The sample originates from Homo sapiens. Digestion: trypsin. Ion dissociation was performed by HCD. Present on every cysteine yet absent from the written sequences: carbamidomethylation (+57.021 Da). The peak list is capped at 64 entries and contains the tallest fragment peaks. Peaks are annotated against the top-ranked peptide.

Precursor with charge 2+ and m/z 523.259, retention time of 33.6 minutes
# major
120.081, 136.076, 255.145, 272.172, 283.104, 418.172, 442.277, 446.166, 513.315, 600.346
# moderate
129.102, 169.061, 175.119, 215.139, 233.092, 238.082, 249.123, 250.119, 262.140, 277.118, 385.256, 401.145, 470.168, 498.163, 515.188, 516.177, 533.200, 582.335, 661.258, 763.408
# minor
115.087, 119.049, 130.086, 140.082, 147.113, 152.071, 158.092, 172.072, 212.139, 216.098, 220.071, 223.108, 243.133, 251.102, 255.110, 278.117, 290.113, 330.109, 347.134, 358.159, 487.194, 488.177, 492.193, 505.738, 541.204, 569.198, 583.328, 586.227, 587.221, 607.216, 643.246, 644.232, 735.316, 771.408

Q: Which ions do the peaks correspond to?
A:
136.08  Imm-Y
158.09  y1-NH3
169.06  b2
172.07  int. GN
175.12  y1
216.10  int. SAG
223.11  int. YS-CO
233.09  int. YS-H2O
251.10  int. YS
255.11  a3
255.15  y2-NH3
272.17  y2
283.10  b3
385.26  y3
418.17  a4
442.28  y4
446.17  b4
513.32  y5
515.19  b5-H2O
516.18  b5-NH3
533.20  b5
582.34  y6-H2O
586.23  b6-H2O
600.35  y6
643.25  b7-H2O
644.23  b7-NH3
661.26  b7
763.41  y7

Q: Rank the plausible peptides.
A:
#1 [-17.0265]-QGNYSAGLPR: 99%